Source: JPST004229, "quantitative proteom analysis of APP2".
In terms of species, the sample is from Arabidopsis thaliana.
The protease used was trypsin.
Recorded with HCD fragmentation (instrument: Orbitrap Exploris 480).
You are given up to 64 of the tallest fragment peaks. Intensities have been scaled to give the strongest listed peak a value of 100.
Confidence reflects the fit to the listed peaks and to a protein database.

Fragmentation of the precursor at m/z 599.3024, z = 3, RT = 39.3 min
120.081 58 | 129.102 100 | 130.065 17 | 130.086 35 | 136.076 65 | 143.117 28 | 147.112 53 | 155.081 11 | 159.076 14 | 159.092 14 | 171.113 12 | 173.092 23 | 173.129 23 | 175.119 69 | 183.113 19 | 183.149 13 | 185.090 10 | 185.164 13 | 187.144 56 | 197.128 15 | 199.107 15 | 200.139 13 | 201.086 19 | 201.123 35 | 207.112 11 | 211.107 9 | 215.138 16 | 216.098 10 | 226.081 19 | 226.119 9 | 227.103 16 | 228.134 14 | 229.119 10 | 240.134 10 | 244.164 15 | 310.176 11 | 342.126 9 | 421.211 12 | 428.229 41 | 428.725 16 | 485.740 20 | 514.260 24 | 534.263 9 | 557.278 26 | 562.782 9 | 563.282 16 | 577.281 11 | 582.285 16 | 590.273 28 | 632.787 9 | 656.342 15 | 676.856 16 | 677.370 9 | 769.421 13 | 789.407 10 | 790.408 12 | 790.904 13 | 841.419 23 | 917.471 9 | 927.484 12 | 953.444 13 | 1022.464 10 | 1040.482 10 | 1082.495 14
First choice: AENEPSIQSALVSASHR, 0.90
Modifications: none
Formula: C74H122N24O28
Precursor error: -0.4 ppm
Matched intensity: 16%
Backbone bonds with an ion: 7 of 16
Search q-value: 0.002
Neutral mass: 1794.885 Da
Stretches of unproven order: A1-E2, N3-E4, P5-Q8, S9-A10, S13-H16
Peak assignments:
- y1, 175.119
- y5, 557.278
- y6, 656.342
- y7, 769.421
- y9, 927.484
- y13++, 676.856
- b2, 201.086
- y15-H2O++, 789.407
- a2, 173.092